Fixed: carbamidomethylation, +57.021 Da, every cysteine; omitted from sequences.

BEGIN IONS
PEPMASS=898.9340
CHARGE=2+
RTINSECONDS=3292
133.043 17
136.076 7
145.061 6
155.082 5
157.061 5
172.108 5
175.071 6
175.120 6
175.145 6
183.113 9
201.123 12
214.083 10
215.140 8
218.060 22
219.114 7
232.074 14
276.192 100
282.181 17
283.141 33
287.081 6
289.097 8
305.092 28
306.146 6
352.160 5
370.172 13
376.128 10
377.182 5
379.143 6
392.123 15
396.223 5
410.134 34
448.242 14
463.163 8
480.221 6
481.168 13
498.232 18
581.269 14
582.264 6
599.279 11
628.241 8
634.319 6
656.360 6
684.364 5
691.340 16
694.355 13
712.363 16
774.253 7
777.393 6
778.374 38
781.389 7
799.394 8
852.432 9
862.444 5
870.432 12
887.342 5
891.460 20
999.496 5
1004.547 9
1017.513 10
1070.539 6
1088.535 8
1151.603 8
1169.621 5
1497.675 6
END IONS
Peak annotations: 410.134 is y4, 481.168 is y5 +A, 628.241 is y6 +F, 1497.675 is y15, 201.123 is b2 +IS, 1169.621 is b12, 175.071 is y2-H2O, 392.123 is y4-H2O, 463.163 is y5-H2O, 183.113 is b2-H2O, 282.181 is b3-H2O, 1151.603 is b12-H2O, 133.043 is imm(C(cam))
Proposed peptides: {"ISVPGQSQTLSAFACGSS": 0.90}
Mods: only the fixed ones; Chemical formula: C75H121N21O28S; Backbone bonds with an ion: 5 of 17; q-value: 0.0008

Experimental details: The peptides result from digestion with trypsin. Dissociation method: HCD.